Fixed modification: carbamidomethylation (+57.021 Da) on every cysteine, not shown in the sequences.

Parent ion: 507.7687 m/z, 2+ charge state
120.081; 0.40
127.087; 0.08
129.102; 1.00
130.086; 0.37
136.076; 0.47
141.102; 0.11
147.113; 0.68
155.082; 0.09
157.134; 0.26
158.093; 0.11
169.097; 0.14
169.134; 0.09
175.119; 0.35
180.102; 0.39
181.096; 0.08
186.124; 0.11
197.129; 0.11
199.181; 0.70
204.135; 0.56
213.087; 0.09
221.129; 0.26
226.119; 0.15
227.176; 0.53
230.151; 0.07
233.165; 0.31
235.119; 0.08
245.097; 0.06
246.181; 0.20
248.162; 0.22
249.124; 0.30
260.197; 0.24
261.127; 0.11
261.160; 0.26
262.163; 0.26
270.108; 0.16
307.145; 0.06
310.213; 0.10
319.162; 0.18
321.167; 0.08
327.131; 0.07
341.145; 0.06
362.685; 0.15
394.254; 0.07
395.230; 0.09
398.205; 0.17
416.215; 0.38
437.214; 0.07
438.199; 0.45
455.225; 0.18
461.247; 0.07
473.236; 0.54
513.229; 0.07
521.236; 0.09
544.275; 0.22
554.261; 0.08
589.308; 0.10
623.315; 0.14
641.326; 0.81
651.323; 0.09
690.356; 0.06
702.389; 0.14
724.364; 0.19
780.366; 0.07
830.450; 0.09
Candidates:
#1 ILM[Oxidation]PAGPN[Deamidated]GK [very strong, 99%]
Mods: oxidation on M3 and deamidation on N8; Matched intensity: 53%; Source protein: Large ribosomal subunit protein bL9 (rplI, Q73M35); Position in protein: 79-88
Fragment annotation: 129.102 [y1-H2O]; 130.086 [y1-NH3]; 147.113 [y1]; 186.124 [y2-H2O]; 199.181 [a2]; 204.135 [y2]; 226.119 [internal PAG]; 227.176 [b2]; 270.108 [internal GPN[Deamidated]]; 310.213 [b3-CH4SO]; 319.162 [y3]; 321.167 [y7 2+]; 327.131 [internal GPN[Deamidated]G]; 341.145 [internal AGPN[Deamidated]]; 398.205 [y4-H2O]; 416.215 [y4]; 438.199 [internal PAGPN[Deamidated]]; 473.236 [y5]; 544.275 [y6]; 641.326 [y7]; 724.364 [y8-CH4SO]

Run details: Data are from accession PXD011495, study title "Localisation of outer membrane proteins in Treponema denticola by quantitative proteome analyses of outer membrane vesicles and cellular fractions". Organism of origin: Treponema denticola ATCC 35405. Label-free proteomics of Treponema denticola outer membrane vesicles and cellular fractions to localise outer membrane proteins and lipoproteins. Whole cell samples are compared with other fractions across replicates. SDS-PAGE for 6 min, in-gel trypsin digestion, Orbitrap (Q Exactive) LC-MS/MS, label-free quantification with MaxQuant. Sample conditions: strain: ATCC 35405. The peptides result from digestion with trypsin. Instrument used: Q Exactive. Fragmentation used: HCD.